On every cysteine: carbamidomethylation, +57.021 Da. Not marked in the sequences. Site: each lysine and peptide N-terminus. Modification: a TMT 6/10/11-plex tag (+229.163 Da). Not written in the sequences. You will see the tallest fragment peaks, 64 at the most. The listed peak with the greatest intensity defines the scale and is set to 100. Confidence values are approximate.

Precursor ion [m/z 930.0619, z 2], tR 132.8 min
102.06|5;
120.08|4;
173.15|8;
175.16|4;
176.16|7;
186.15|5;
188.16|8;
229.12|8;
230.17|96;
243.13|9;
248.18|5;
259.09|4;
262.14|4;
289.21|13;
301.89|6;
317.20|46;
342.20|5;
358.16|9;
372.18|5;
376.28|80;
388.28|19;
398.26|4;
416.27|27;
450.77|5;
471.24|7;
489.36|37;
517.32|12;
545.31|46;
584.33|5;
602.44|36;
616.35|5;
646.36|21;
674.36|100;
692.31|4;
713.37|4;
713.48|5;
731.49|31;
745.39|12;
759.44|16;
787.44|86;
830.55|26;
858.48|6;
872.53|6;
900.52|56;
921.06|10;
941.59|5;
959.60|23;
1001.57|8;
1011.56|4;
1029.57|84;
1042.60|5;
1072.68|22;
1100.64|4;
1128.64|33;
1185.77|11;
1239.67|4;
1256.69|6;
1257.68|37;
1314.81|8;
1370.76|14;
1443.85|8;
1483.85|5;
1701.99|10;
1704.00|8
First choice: SVEELLEVELLK, near certain
Modifications: only the fixed ones | Theoretical neutral mass: 1858.1069 Da | Precursor mass error: +1.3 ppm | Intensity explained: 90% | Species: Mus musculus | Neutral mass: 1858.109 Da
Interpreted peaks: y1 (376.28), y2 (489.36), y3 (602.44), y4 (731.49), y5 (830.55), y6 (959.60), y7 (1072.68), y8 (1185.77), y9 (1314.81), y10 (1443.85), b1 (317.20), b2 (416.27), b3 (545.31), b4 (674.36), b5 (787.44), b6 (900.52), b7 (1029.57), b8 (1128.64), b9 (1257.68), b10 (1370.76), b11 (1483.85), y4-H2O (713.48), y6-H2O (941.59), b2-H2O (398.26), b7-H2O (1011.56), b9-H2O (1239.67), a1 (289.21), a2 (388.28), a3 (517.32), a4 (646.36), a5 (759.44), a6 (872.53), a7 (1001.57), a8 (1100.64), precursor-H2O 2+ (921.06), internal VE (229.12), internal EL (243.13), internal EE (259.09), internal LEV (342.20), internal VEE (358.16), internal EEL (372.18), internal VEEL (471.24), E immonium (102.06), whole tag (230.17)

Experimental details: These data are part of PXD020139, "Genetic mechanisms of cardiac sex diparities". The sample was taken from Mus musculus. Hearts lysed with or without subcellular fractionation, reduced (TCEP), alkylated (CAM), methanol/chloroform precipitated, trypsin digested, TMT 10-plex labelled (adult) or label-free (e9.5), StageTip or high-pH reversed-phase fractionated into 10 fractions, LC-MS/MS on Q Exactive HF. Recorded for this sample: material: heart; mixed conditions: sexes and strains or genotypes in one TMT set; fraction: 3. Proteolysis: trypsin. The mass spectrometer used was Q Exactive HF, with HCD as the fragmentation method.